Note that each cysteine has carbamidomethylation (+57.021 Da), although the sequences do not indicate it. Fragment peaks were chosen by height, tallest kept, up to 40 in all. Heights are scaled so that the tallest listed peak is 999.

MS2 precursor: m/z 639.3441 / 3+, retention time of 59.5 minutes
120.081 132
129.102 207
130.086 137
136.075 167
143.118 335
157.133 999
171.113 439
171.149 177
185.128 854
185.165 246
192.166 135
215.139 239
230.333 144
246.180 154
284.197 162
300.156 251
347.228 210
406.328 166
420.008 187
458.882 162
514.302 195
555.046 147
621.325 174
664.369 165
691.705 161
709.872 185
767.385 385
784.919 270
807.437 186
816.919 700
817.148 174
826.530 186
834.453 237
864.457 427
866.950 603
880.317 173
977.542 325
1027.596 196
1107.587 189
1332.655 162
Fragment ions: 246.180 is y2 +VK, 347.228 is y3 +T, 664.369 is y6 +GM[Oxidation]I, 1027.596 is y9 +HLI, 514.302 is y9(2+), 709.872 is y12(2+) +DEF, 767.385 is y13(2+) +D, 816.919 is y14(2+) +V, 185.128 is b2 +AL, 284.197 is b3 +V, 129.102 is y1-H2O, 130.086 is y1-NH3, 784.919 is y14-CH4SO(2+), 157.133 is a2, 143.118 is int(IG-CO), 171.113 is int(IG), 215.139 is int(IT), 120.081 is imm F
Best match: ALVVDDEFHLIGM[Oxidation]ITVK
Probability correct: 99%
PTMs: oxidation on M13; Theoretical neutral mass: 1915.0125 Da; Mass error: -1.1 ppm; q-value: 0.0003; Protein: Inosine-5'-monophosphate dehydrogenase (guaB, P0ADG8); Stretches of unproven order: A1-L2, D6-F8, H9-I11, G12-I14, V16-K17

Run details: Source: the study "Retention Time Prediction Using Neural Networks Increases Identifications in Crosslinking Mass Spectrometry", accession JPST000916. The sample was prepared from Escherichia coli. The sample: material: Fanconi anaemia monoubiquitin ligase complex; extract: SCX fractionation; fraction: SCX 25 to 28. Digestion enzyme: trypsin. Mass spectrometer: Q Exactive.